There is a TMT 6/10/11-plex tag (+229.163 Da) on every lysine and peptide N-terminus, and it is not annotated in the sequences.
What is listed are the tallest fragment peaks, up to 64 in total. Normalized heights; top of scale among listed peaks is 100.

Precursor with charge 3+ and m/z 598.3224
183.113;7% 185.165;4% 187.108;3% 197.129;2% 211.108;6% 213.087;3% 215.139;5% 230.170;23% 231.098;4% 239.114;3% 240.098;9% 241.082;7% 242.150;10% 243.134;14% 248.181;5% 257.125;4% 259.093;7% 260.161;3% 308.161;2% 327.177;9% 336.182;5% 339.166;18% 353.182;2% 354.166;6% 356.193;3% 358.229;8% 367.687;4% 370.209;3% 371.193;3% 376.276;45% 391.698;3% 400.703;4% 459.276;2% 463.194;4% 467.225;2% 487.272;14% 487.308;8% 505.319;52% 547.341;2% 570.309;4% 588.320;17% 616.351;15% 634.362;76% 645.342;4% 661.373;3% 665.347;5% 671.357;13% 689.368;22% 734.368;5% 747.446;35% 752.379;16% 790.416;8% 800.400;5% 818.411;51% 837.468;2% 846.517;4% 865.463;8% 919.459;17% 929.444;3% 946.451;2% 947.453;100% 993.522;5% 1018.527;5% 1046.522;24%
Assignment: QETTEEVIEEK [confident, 99%]
Modifications: only the fixed ones
Formula: C71[13C]8H131N15[15N]2O29
Monoisotopic mass: 1791.9508 Da
Precursor mass error: -3.0 ppm
Explained intensity: 78%
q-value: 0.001
Precursor neutral mass: 1791.945 Da
Annotation: 213.087 [internal ET-18]; 215.139 [internal IE-28]; 230.170 [intact tag]; 231.098 [internal ET]; 241.082 [internal EE-18]; 243.134 [internal IE]; 259.093 [internal EE]; 358.229 [b1]; 376.276 [y1]; 459.276 [a2]; 487.272 [b2]; 487.308 [y2-18]; 505.319 [y2]; 570.309 [b3-18]; 588.320 [b3]; 616.351 [y3-18]; 634.362 [y3]; 645.342 [y9-17^2]; 661.373 [a4]; 671.357 [b4-18]; 689.368 [b4]; 747.446 [y4]; 790.416 [a5]; 800.400 [b5-18]; 818.411 [b5]; 846.517 [y5]; 919.459 [a6]; 929.444 [b6-18]; 947.453 [b6]; 1018.527 [a7]; 1046.522 [b7]

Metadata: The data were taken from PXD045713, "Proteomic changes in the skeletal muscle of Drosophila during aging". The sample was obtained from Drosophila melanogaster. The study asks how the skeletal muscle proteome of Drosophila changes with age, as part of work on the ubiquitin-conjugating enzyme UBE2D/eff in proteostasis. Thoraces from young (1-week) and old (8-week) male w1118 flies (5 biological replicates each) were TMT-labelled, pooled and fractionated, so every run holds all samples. Sample details: run type: fraction series; strain: w1118; material: thorax (skeletal muscle), male; mixed conditions: age 1 week and 8 weeks; fraction: 15. Proteins were digested with trypsin. Acquired on Orbitrap Fusion with HCD.